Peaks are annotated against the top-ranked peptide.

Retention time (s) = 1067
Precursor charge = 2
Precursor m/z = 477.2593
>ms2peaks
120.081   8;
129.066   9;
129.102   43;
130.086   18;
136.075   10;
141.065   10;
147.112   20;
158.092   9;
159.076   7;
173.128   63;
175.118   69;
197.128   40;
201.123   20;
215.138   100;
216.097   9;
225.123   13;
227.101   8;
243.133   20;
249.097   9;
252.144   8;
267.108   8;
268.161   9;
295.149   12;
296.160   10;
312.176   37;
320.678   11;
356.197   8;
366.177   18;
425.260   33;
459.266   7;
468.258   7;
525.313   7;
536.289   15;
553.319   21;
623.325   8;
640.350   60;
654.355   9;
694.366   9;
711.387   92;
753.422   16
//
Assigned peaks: y1 at 175.118 | y2 at 312.176 | y3 at 425.260 | y4 at 553.319 | y5 at 640.350 | y5++ at 320.678 | y6 at 711.387 | y6++ at 356.197 | b2 at 243.133 | y1-NH3 at 158.092 | y2-NH3 at 295.149 | y4-NH3 at 536.289 | y5-NH3 at 623.325 | y6-NH3 at 694.366 | b2-H2O at 225.123 | b3-H2O at 296.160 | a2 at 215.138 | prec-H2O++ at 468.258 | int. AS-H2O at 141.065 | int. AS at 159.076 | int. SQ at 216.097
Best hit: ELASQIHR (0.99)
Modifications: none; Molecular formula: C40H68N14O13; Calculated monoisotopic mass: 952.5090 Da; Precursor mass error: -5.2 ppm; Bond coverage: 6 of 7; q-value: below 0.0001; Protein: Probable ATP-dependent RNA helicase DDX52 (Ddx52, Q8K301); Observed mass: 952.504 Da; Order taken from the database: E1-L2

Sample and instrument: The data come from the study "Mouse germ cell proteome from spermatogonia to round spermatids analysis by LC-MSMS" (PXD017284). The sample originates from Mus musculus. Recorded for this sample: material: male germ cells; fraction: fraction 1. Enzymatic digestion was performed using trypsin. The instrument was Q Exactive HF, and the fragmentation method was HCD.